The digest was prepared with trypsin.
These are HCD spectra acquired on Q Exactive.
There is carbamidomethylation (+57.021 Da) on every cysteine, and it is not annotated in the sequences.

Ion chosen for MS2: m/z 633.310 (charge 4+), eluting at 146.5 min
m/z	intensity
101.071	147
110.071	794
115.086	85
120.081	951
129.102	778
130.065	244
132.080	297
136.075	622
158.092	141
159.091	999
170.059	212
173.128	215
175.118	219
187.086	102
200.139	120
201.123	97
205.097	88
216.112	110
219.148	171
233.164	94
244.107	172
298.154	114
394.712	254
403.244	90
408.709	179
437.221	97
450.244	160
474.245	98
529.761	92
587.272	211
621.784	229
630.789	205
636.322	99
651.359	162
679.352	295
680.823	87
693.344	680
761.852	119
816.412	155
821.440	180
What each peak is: 101.07 -> Imm-Q; 110.07 -> Imm-H; 120.08 -> Imm-F; 136.08 -> Imm-Y; 158.09 -> y1-NH3+; 159.09 -> Imm-W; 175.12 -> y1+; 205.10 -> int. FG; 216.11 -> int. GW-CO; 219.15 -> a2+; 244.11 -> int. GW; 403.24 -> b3+; 408.71 -> b6++; 437.22 -> b7++; 450.24 -> y4+; 529.76 -> b9++; 587.27 -> b10++; 621.78 -> b11-H2O++; 630.79 -> b11++; 636.32 -> y5+; 651.36 -> a5+; 679.35 -> b5+; 693.34 -> y6+; 761.85 -> b13++; 816.41 -> b6+; 821.44 -> y7+
Best match: FVRFEHGGQDSVYWKGWFGAR isolated at M+1 (prob. 0.99)
Modifications: none
Molecular formula: C120H161N33O29
Explained intensity: 72%
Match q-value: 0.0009
Order taken from the database: F1-R3, F4-E5, G8-Q9, V12-Y13, F18-A20